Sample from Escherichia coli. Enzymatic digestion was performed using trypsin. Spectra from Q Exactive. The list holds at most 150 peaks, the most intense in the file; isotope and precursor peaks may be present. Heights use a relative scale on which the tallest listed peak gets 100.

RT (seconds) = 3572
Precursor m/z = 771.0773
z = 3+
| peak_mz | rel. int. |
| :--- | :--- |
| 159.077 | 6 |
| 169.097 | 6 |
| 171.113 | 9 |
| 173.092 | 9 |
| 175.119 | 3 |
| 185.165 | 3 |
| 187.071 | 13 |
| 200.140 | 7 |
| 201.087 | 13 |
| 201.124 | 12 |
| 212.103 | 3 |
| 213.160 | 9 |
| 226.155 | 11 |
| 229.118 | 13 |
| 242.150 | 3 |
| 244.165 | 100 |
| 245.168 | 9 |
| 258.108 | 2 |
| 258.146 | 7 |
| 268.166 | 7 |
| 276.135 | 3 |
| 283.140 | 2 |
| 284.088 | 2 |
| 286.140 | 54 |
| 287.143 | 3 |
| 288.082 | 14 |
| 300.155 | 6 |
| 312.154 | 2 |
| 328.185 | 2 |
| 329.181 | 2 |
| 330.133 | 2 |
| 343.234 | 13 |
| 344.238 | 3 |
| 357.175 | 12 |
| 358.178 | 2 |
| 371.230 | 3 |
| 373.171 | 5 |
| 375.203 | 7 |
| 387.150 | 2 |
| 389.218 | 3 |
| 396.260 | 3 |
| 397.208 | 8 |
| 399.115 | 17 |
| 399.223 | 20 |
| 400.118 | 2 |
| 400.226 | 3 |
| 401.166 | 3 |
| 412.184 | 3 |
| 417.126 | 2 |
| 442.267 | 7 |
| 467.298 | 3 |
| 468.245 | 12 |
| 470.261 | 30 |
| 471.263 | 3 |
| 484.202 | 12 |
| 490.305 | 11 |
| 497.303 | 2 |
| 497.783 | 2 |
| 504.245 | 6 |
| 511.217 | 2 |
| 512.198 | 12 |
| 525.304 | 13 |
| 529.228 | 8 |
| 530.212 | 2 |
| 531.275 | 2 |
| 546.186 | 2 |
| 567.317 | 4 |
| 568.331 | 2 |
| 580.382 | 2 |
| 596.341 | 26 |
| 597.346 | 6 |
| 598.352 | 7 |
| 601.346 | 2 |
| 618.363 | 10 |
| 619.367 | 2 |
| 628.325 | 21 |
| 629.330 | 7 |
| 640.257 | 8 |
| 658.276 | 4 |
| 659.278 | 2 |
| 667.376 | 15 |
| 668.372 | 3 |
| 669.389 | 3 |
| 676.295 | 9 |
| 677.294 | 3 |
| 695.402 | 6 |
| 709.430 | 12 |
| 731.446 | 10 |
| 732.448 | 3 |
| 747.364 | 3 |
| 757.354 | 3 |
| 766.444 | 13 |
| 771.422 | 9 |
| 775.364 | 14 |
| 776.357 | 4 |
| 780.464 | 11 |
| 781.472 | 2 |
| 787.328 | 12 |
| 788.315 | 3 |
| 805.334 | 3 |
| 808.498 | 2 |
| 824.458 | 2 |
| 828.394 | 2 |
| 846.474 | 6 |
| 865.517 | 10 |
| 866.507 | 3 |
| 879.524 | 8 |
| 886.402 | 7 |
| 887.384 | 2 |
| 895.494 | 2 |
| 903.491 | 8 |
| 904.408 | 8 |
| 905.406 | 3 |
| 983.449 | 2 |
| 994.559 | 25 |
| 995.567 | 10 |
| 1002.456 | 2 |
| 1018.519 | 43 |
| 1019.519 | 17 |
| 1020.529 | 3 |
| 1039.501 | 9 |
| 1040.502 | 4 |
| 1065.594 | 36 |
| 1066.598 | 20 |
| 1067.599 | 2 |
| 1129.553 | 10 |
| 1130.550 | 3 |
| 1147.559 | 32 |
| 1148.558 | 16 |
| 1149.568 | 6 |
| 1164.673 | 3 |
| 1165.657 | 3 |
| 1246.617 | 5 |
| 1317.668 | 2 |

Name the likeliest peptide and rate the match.
ADVLAKPAVEAVEN[Deamidated]GDIQFVPK
Confidence: firm, 99%
Other candidates: none

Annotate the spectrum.
244.165 (y2), 343.234 (y3), 490.305 (y4), 618.363 (y5), 731.446 (y6), 846.474 (y7), 903.491 (y8), 1018.519 (y9), 1147.559 (y10), 1246.617 (y11), 1317.668 (y12), 187.071 (b2), 286.140 (b3), 399.223 (b4), 470.261 (b5), 598.352 (b6), 695.402 (b7), 766.444 (b8), 865.517 (b9), 994.559 (b10), 497.783 (b10++), 1065.594 (b11), 1164.673 (b12), 226.155 (y2-H2O), 1129.553 (y10-H2O), 159.077 (a2), 258.146 (a3), 371.230 (a4), 442.267 (a5), 169.097 (internal PA), 171.113 (internal AV), 173.092 (internal EA-CO), 185.165 (internal VL-CO), 200.140 (internal AK), 201.087 (internal EA), 201.124 (internal VE-CO), 213.160 (internal VL), 229.118 (internal VE), 242.150 (internal IQ), 268.166 (internal PAV), 276.135 (internal QF), 288.082 (internal N[Deamidated]GD), 300.155 (internal AVE), 328.185 (internal DVL), 357.175 (internal DIQ), 375.203 (internal QFV), 389.218 (internal IQF), 396.260 (internal KPAV), 397.208 (internal PAVE), 401.166 (internal VEN[Deamidated]G), 417.126 (internal EN[Deamidated]GD), 468.245 (internal PAVEA), 504.245 (internal DIQF), 567.317 (internal PAVEAV), 245.168 (y2 isotope), 287.143 (b3 isotope), 344.238 (y3 isotope), 358.178 (internal DIQ isotope), 400.226 (b4 isotope), 471.263 (b5 isotope), 619.367 (y5 isotope), 732.448 (y6 isotope), 995.567 (b10 isotope), 1019.519 (y9 isotope), 1020.529 (y9 2nd isotope), 1066.598 (b11 isotope), 1067.599 (b11 2nd isotope), 1130.550 (y10-H2O isotope), 1148.558 (y10 isotope), 1149.568 (y10 2nd isotope)

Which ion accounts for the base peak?
Ion y2 is the peak at m/z 244.165: the last 2 residues (PK), charge 1+.

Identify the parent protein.
Valine--tRNA ligase (valS, Q8XCB3), residues 386 to 407.

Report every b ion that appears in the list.
b2, b3, b4, b5, b6, b7, b8, b9, b10, b11 and b12.

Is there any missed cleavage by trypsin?
No site was missed.